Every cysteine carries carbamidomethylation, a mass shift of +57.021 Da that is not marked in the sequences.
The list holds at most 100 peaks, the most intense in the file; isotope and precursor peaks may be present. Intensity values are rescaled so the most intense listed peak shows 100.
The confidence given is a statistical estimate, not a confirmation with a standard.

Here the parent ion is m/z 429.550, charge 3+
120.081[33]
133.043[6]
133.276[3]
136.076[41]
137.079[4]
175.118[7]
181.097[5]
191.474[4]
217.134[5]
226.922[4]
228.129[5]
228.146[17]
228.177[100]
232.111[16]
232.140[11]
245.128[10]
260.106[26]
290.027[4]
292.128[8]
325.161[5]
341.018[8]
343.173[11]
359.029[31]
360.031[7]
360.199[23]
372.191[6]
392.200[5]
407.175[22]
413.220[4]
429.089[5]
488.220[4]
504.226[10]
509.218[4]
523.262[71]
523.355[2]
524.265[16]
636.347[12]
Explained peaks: y1 +R (175.118) | y2 +G (232.140) | y3 +Q (360.199) | y4 +Y (523.262) | y5 +I (636.347) | b2 +CV (260.106) | b3 +F (407.175) | b4 +P (504.226) | y3-NH3 (343.173) | a1 (133.043) | a2 (232.111) | int. FP-CO (217.134) | int. FP (245.128) | int. YQ (292.128) | immonium F (120.081) | immonium Y (136.076) | immonium Y iso1 (137.079) | y4 iso1 (524.265)
Ranked matches:
  CVFPFIYQGR	99%
PTMs: only the fixed ones; Elemental formula: C61H87N15O14S; Theoretical neutral mass: 1285.6278 Da; Share of listed intensity explained: 60%; Cleavages seen: 8 of 9; Taxon: Equus caballus; Stretches of unproven order: C1-V2

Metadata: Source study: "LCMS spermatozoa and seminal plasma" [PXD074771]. The sample originates from Equus caballus. Ejaculates separated into seminal plasma and sperm pellet; proteins digested and analysed by Vanquish nanoLC with Orbitrap Exploris 240 in DDA mode; Sequest HT search against horse UniProt proteome, 1% FDR. Sample conditions: material: seminal plasma. Digestion: trypsin. The fragments were produced by HCD.